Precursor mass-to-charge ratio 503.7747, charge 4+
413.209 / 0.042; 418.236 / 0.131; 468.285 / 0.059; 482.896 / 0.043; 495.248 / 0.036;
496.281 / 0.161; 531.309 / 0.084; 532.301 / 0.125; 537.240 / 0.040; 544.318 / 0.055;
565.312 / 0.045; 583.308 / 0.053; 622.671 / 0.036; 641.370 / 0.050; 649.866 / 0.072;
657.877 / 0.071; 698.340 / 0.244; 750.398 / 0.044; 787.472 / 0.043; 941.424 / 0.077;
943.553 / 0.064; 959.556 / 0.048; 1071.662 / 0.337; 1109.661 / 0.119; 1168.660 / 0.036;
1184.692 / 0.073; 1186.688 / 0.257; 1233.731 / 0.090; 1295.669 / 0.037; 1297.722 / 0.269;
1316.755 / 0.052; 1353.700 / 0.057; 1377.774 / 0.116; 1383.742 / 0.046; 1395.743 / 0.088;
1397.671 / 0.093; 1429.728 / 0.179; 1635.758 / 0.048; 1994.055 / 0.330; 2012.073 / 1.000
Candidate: (+42.01)-SRPLSDQDKRKQISVRG, 0.99
Calculated mass: 2011.0923 Da | Precursor mass error: -11.2 ppm | Share of listed intensity explained: 64% | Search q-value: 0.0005 | From protein: Glycogen phosphorylase, muscle form (Pygm, P09812) | Residues: 2-18 | Species: Rattus norvegicus | Measured neutral mass: 2011.070 Da
Annotated peaks:
413.209 / 0.042 ?; 418.236 / 0.131 y4; 468.285 / 0.059 a4; 482.896 / 0.043 ?; 495.248 / 0.036 ?;
496.281 / 0.161 b4; 531.309 / 0.084 y5; 532.301 / 0.125 ?; 537.240 / 0.040 ?; 544.318 / 0.055 ?;
565.312 / 0.045 b5-H2O; 583.308 / 0.053 b5; 622.671 / 0.036 ?; 641.370 / 0.050 y6-H2O; 649.866 / 0.072 ?;
657.877 / 0.071 y11^2; 698.340 / 0.244 b6; 750.398 / 0.044 y13-NH3^2; 787.472 / 0.043 y7; 941.424 / 0.077 b8;
943.553 / 0.064 y8; 959.556 / 0.048 ?; 1071.662 / 0.337 y9; 1109.661 / 0.119 ?; 1168.660 / 0.036 y10-H2O;
1184.692 / 0.073 ?; 1186.688 / 0.257 y10; 1233.731 / 0.090 ?; 1295.669 / 0.037 ?; 1297.722 / 0.269 y11-NH3;
1316.755 / 0.052 ?; 1353.700 / 0.057 b11; 1377.774 / 0.116 ?; 1383.742 / 0.046 ?; 1395.743 / 0.088 ?;
1397.671 / 0.093 ?; 1429.728 / 0.179 ?; 1635.758 / 0.048 ?; 1994.055 / 0.330 ?; 2012.073 / 1.000 prec

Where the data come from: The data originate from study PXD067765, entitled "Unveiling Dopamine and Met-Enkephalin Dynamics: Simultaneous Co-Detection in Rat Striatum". organism=Rattus norvegicus. Experimental condition: material: striatal slice releasate; extract: C18 microbead capture. Digestion protocol: none (no protease). Tandem mass spectra were obtained on timsTOF Pro 2.